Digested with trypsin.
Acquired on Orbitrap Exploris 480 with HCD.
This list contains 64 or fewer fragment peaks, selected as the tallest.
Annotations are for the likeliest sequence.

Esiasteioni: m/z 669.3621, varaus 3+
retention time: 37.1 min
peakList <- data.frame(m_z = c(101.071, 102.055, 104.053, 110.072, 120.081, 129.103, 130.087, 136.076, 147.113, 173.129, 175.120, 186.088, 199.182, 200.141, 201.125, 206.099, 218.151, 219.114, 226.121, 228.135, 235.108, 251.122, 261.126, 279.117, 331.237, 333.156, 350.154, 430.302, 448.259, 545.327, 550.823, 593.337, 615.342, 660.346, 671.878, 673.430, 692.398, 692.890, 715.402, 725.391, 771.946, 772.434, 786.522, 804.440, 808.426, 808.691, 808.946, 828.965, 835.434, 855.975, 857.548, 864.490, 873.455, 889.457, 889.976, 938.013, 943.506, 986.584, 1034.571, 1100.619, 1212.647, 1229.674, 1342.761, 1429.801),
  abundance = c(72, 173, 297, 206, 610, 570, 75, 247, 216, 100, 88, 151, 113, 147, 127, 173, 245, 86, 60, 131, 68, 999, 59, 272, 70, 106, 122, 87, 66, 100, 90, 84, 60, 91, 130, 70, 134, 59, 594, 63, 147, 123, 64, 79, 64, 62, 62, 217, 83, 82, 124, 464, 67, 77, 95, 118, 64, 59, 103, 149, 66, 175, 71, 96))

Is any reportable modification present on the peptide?
No, nothing to report.

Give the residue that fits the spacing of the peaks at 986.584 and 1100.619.
The gap amounts to 114.035; the matching residue is asparagine (N) at residue mass 114.043.

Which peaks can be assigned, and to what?
147.11 → y1
218.15 → y2
331.24 → y3
430.30 → y4
545.33 → y5
673.43 → y6
786.52 → y7
857.55 → y8
986.58 → y9
1100.62 → y10
550.82 → y10(2+)
1229.67 → y11
615.34 → y11(2+)
1342.76 → y12
671.88 → y12(2+)
1429.80 → y13
715.40 → y13(2+)
771.95 → y14(2+)
828.97 → y15(2+)
864.49 → y16(2+)
938.01 → y17(2+)
279.12 → b2
350.15 → b3
129.10 → y1-H2O
130.09 → y1-NH3
200.14 → y2-H2O
201.13 → y2-NH3
1212.65 → y11-NH3
855.98 → y16-NH3(2+)
251.12 → a2
186.09 → int. AN
219.11 → int. FA
228.14 → int. NL
333.16 → int. FAN
102.06 → imm(E)
104.05 → imm(M)
120.08 → imm(F)

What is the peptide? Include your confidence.
1. MFANLSLENEALKDVIAK, probability 99%

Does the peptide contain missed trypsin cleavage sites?
The enzyme failed to cut after K13, giving a count of 1.

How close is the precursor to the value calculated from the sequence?
Error in ppm: +4.5 (calculated m/z 669.3591).